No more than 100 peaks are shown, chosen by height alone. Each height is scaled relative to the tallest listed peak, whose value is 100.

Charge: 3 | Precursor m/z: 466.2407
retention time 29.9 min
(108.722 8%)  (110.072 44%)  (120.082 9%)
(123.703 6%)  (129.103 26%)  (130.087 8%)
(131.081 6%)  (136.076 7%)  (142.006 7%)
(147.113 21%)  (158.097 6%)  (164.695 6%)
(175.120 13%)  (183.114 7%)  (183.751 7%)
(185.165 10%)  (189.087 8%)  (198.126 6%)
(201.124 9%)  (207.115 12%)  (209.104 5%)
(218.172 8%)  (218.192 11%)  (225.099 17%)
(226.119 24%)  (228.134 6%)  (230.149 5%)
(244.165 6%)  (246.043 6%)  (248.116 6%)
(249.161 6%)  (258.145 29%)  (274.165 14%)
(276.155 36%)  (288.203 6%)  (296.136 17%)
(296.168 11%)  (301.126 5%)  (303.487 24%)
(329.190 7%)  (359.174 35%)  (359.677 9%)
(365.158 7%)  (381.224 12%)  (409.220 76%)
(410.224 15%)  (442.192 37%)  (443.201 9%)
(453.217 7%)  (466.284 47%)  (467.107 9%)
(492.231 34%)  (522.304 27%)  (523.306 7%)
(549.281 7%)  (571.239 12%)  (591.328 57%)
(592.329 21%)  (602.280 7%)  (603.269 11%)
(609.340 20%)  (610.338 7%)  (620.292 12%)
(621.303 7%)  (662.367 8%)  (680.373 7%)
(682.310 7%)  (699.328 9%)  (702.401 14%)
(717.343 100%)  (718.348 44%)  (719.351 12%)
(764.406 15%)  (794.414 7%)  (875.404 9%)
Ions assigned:
y1: 147.11
y2: 276.16
y4: 492.23
y5: 620.29
y6: 717.34
y6²⁺: 359.17
y8: 875.40
b2: 225.10
b3: 296.14
b4: 409.22
b5: 522.30
b6: 609.34
b7: 680.37
y1-H2O: 129.10
y1-NH3: 130.09
y2-H2O: 258.15
y5-H2O: 602.28
y5-NH3: 603.27
y6-H2O: 699.33
b6-H2O: 591.33
b6-H2O²⁺: 296.17
b7-H2O: 662.37
a4: 381.22
internal-LS-H2O: 183.11
internal-PQ-CO: 198.13
internal-LS: 201.12
internal-PQ: 226.12
internal-PQTD: 442.19
internal-PQTDE: 571.24
imm. H: 110.07
y6²⁺ M+1: 359.68
b4 M+1: 410.22
b5 M+1: 523.31
b6-H2O M+1: 592.33
b6 M+1: 610.34
y6 M+1: 718.35
y6 M+2: 719.35
Peptide call: HSAILSAPQTDEK (99%)
Modified residues: none
Calculated monoisotopic mass: 1395.6994 Da
Explained intensity: 70%
Protein: Syntaxin-1A (Syx1A, Q24547)
Protein positions: 61-73

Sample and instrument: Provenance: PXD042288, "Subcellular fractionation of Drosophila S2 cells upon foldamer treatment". The analysed material came from Drosophila melanogaster. Recorded for this sample: material: cultured cells; medium: Schneider's Drosophila medium; time: 48 h. Proteins were digested with trypsin. Acquired on Q Exactive HF with HCD.